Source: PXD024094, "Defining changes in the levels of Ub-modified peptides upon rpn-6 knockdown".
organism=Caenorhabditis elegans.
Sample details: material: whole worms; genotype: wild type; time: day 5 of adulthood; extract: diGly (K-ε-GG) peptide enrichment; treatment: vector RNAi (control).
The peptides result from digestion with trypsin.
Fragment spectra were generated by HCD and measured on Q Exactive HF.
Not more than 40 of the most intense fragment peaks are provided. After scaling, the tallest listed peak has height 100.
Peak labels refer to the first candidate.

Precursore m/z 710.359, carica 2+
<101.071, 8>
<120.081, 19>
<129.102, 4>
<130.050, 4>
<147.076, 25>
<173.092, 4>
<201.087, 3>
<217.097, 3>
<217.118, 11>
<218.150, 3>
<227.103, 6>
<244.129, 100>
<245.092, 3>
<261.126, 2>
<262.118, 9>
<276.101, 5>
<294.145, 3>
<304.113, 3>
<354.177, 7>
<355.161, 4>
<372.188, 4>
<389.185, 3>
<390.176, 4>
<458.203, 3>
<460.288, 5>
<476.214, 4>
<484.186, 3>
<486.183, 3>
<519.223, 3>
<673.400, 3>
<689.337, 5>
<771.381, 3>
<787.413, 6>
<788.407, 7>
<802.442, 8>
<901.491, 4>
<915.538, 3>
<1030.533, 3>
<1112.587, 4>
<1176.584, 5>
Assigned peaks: {"147.076": "y1 +Q", "244.129": "y2 +P", "372.188": "y3 +Q", "519.223": "y4 +M(ox)", "1030.533": "y8", "262.118": "b2 +FN", "390.176": "b3 +Q", "689.337": "b5 +GK(gg)", "788.407": "b6 +V", "901.491": "b7 +I", "1176.584": "b9 +M(ox)Q", "130.050": "y1-NH3", "227.103": "y2-NH3", "354.177": "y3-H2O", "355.161": "y3-NH3", "245.092": "b2-NH3", "771.381": "b6-NH3", "1112.587": "b9-CH4SO", "261.126": "int IM(ox)", "276.101": "int M(ox)Q", "389.185": "int IM(ox)Q", "101.071": "immonium Q", "120.081": "immonium F"}
Hits:
- FNQGK(gg)VIM(ox)QPQ, 99%
Calculated monoisotopic mass: 1418.6976 Da
Bond coverage: 8 of 10
From protein: Uncharacterized protein (CELE_K07A1.17, Q09EE6)
Protein positions: 175-185
Organism: Caenorhabditis elegans
Measured neutral mass: 1418.703 Da
Residues whose order the peaks leave open: F1-N2, G4-K5